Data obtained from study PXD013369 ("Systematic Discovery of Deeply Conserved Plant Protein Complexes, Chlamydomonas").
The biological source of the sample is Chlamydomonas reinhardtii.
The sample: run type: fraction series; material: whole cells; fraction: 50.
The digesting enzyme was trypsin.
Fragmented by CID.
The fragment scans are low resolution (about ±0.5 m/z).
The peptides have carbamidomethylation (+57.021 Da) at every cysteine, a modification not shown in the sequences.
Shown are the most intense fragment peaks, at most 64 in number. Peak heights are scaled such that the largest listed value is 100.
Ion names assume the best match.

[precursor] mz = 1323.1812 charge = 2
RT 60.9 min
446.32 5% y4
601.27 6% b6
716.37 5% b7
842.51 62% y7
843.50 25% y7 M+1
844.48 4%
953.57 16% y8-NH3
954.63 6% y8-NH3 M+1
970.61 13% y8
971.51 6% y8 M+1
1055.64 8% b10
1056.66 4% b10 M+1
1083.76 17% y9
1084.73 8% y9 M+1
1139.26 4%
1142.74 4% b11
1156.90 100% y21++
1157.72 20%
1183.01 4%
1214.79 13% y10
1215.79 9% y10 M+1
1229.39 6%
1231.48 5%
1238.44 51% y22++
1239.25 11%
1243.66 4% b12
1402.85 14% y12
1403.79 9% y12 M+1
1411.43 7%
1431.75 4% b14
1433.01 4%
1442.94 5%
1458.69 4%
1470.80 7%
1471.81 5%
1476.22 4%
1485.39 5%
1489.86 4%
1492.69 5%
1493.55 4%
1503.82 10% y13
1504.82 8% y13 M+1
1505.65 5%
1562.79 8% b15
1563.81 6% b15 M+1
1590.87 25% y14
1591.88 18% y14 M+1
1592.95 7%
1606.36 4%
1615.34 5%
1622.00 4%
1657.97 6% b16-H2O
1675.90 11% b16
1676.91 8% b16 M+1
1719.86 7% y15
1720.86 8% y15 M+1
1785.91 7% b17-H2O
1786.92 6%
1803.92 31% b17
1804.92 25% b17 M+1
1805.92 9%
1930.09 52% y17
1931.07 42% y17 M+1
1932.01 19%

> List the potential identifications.
GIYPAVDPLESTSTMLQPWILGEK [confident]

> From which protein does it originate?
ATP synthase subunit beta, chloroplastic (atpB, P06541), residues 350 to 373 (not unique: other genes encoding it, 6).

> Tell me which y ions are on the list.
y4, y7, y8, y9, y10, y12, y13, y14, y15, y17, y21 and y22.

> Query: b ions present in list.
b6, b7, b10, b11, b12, b14, b15, b16 and b17.